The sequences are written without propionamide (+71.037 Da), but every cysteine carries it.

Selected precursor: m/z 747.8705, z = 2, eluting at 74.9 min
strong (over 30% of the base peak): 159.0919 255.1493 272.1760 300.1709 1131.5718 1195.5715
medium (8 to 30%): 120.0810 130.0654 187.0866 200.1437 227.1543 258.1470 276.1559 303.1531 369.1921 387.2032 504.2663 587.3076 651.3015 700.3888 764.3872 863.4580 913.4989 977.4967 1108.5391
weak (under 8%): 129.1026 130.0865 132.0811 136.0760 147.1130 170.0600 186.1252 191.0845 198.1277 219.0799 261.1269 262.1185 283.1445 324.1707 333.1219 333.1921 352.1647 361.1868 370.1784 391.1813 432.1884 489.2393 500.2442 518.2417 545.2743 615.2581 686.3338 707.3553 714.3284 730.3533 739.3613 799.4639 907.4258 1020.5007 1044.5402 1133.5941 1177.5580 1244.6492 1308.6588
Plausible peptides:
* WLSMNVLM(ox)LDEK - 99%
Monoisotopic mass: 1493.7258 Da | Mass error: +0.4 ppm | Share of listed intensity explained: 71% | Bonds covered: 11 of 11 | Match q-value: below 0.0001 | Measured neutral mass: 1493.726 Da
Fragment matches:
y1-H2O 129.1026
y1-NH3 130.0865
y1 147.1130
imm(W) 159.0919
int. SM-CO 191.0845
int. SM 219.0799
y2-H2O 258.1470
int. LM(ox) 261.1269
a2 272.1760
y2 276.1559
b2 300.1709
int. SMN 333.1219
b3-H2O 369.1921
b3 387.2032
y3 391.1813
int. SMNV 432.1884
int. LM(ox)LD 489.2393
y4 504.2663
b4 518.2417
y5-CH4SO 587.3076
b5-NH3 615.2581
y5 651.3015
y6-CH4SO 700.3888
b6-NH3 714.3284
p-NH3^2 739.3613
y6 764.3872
y7 863.4580
y8-CH4SO 913.4989
y8 977.4967
y9-CH4SO 1044.5402
y9 1108.5391
y10-CH4SO 1131.5718
y10-H2O 1177.5580
y10 1195.5715
y11-CH4SO 1244.6492
y11 1308.6588

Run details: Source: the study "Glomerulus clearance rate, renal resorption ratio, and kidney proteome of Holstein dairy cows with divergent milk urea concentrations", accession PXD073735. Biological source: Bos taurus. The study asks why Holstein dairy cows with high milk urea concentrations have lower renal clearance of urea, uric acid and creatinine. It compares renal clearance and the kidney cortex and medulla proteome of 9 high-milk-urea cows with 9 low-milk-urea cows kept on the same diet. Proteolytic enzyme: trypsin. The experiment used Q Exactive HF as its mass spectrometer.